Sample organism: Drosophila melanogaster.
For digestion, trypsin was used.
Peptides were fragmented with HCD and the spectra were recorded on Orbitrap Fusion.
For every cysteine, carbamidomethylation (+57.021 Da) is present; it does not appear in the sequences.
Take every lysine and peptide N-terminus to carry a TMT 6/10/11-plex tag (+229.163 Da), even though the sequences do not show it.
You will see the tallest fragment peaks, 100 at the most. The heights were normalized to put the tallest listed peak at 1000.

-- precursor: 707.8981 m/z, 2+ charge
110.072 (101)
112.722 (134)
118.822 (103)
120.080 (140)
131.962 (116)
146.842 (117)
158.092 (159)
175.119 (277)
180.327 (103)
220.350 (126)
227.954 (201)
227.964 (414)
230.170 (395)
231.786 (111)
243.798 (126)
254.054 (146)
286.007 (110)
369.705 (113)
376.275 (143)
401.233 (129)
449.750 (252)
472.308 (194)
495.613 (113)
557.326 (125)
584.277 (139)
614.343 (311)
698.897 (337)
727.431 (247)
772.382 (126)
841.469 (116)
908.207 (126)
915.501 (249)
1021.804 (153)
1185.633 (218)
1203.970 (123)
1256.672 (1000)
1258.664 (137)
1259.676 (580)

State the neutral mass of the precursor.
1413.782 Da, from (m/z − 1.00728) × 2.

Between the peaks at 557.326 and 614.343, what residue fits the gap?
The step is 57.017; glycine (G) has residue mass 57.021 and matches it.

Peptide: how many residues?
15 residues long.

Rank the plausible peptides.
GGGVGGIGGGAALSR
Assignment confidence: 90%

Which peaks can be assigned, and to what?
- 158.092: y1-NH3+
- 175.119: y1+
- 230.170: whole tag
- 401.233: b3+
- 557.326: b5+
- 614.343: b6+
- 698.897: prec-H2O++
- 727.431: b7+
- 841.469: b9+
- 915.501: y11+